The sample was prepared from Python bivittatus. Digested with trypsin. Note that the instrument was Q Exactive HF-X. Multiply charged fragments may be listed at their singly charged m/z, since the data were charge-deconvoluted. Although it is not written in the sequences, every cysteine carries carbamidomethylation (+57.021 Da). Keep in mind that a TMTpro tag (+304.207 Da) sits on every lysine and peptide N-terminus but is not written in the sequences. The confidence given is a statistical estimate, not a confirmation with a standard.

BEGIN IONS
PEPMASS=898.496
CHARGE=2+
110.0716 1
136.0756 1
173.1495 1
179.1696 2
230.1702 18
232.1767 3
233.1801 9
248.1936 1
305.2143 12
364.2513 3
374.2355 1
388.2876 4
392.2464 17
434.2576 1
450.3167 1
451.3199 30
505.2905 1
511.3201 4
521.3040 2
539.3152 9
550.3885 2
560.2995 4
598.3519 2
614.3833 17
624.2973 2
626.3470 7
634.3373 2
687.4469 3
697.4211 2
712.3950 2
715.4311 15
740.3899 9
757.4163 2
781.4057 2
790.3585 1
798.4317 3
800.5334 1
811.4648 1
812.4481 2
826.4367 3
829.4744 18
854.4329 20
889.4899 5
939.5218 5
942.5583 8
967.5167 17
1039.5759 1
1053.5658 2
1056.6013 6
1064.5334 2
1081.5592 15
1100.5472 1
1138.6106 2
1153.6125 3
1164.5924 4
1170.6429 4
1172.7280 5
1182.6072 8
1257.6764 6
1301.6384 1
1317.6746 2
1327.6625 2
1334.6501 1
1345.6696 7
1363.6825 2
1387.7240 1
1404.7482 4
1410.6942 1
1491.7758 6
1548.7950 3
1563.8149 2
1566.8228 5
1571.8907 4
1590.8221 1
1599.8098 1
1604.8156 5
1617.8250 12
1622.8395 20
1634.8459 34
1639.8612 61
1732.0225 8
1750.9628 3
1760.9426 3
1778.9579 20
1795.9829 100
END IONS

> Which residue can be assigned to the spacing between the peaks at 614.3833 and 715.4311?
Observed 101.0478, residue mass 101.0477, matched to threonine (T).

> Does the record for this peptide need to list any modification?
Nope.

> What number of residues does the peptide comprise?
Its length is 10 residues.

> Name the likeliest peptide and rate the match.
- SFSNNLNTYK (near certain)

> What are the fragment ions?
1795.9829: precursor; 451.3199: y(1); 854.4329: b(5); 829.4744: y(4); 392.2464: b(1); 967.5167: b(6); 614.3833: y(2); 1081.5592: b(7); 715.4311: y(3); 305.2143: intact tag; 740.3899: b(4); 539.3152: b(2); 1182.6072: b(8); 942.5583: y(5); 626.3470: b(3); 1345.6696: b(9); 1056.6013: y(6); 1257.6764: y(8); 939.5218: a(6); 889.4899: precursor-H2O++; 511.3201: a(2); 1164.5924: b(8)-H2O; 1404.7482: y(9); 1170.6429: y(7); 826.4367: a(5); 1153.6125: y(7)-NH3; 364.2513: a(1); 1317.6746: a(9); 812.4481: y(4)-NH3; 1064.5334: b(7)-NH3; 1327.6625: b(9)-H2O; 1053.5658: a(7); 521.3040: b(2)-H2O; 712.3950: a(4); 598.3519: a(3); 697.4211: y(3)-H2O; 1039.5759: y(6)-NH3; 811.4648: y(4)-H2O; 136.0756: imm(Y); 1387.7240: y(9)-NH3